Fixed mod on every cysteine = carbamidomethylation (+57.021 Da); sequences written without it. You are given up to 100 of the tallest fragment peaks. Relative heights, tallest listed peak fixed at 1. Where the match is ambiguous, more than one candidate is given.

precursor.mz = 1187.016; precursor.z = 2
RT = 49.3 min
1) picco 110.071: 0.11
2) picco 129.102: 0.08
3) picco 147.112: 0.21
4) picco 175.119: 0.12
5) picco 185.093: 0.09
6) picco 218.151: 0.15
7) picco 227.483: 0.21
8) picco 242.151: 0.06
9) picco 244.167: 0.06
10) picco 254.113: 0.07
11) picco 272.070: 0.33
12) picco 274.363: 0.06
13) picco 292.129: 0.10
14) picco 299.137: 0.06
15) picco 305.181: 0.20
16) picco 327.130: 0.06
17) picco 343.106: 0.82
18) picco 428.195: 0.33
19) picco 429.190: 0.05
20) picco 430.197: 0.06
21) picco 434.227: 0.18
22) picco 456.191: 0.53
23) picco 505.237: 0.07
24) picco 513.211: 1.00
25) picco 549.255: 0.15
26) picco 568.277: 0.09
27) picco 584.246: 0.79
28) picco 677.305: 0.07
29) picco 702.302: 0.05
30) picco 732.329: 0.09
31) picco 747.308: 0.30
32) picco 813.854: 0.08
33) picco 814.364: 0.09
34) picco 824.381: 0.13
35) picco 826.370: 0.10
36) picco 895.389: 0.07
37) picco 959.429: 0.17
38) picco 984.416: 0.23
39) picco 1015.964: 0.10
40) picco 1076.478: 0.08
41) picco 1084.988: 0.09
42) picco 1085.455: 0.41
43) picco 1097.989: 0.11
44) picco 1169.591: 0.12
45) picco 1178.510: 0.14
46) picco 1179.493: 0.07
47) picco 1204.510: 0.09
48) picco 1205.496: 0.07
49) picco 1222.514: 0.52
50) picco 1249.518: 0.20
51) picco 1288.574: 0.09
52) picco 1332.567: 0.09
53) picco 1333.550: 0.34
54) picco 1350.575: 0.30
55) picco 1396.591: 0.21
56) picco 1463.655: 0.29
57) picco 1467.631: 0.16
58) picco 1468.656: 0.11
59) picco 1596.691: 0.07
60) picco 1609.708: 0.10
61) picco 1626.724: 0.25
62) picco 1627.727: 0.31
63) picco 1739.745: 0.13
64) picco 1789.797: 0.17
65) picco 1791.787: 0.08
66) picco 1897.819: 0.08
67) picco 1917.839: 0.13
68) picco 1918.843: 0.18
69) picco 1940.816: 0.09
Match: CQ[Ammonia-loss]AIGAYYIQHTCFQDESAK (confidence 75%)
Precursor neutral mass: 2372.017 Da
Assignments:
ion	m/z
imm. H	110.07
y1-H2O	129.10
y1	147.11
y2	218.15
int(IQ)	242.15
b2	272.07
int(GAY)	292.13
int(YY-CO)	299.14
y3	305.18
int(YY)	327.13
b3	343.11
a4	428.20
y4	434.23
b4	456.19
b5	513.21
y5	549.26
int(YYIQ)	568.28
b6	584.25
y6	677.31
y12^2	732.33
b7	747.31
y13^2	813.85
y7	824.38
y14^2	895.39
y16^2	959.43
y8	984.42
y17^2	1015.96
y9	1085.46
y19-H2O^2	1097.99
parent-NH3^2	1178.51
y10-H2O	1204.51
y10-NH3	1205.50
y10	1222.51
b11	1288.57
y11-H2O	1332.57
y11-NH3	1333.55
y11	1350.58
y12	1463.66
y13-NH3	1609.71
y13	1626.72
y13 iso1	1627.73
y14	1789.80
y16	1917.84
y16 iso1	1918.84

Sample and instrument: Taxon: Bos taurus. The study follows how the rumen epithelium of dairy calves changes in protein make-up from birth to after weaning. Male Holstein calves were sampled at day 0, 30, 60 and 90 of age, five per age. Their rumen epithelium was profiled by label-free shotgun proteomics. Enzymatic digestion was performed using trypsin. The fragmentation method was HCD, and the measurements were made on Q Exactive HF.